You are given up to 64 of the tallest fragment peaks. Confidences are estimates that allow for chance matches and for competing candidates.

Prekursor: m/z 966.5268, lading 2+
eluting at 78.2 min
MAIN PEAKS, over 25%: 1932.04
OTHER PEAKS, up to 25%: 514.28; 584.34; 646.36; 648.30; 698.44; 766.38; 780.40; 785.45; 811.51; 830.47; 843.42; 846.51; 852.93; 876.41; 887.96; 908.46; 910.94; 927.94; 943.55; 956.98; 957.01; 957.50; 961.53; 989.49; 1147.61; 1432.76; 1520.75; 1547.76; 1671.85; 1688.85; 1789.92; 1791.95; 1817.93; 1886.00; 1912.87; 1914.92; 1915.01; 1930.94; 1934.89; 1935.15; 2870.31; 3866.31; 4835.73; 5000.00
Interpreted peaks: p at 1932.04; y8 at 830.47; b7 at 876.41; b5 at 648.30; y9 at 943.55; y6 at 646.36; b8 at 989.49
Leading candidate: FKNEEIDILLATDLAAR (60%) or FKNEEIDILIATDLAAR (30%)
Measured neutral mass: 1931.039 Da

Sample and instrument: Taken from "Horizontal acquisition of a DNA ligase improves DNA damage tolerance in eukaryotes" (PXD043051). The sample material stems from Adineta vaga. Conditions of this sample: material: whole animal soluble protein extract. Digestion enzyme: trypsin. Instrument | timsTOF Pro.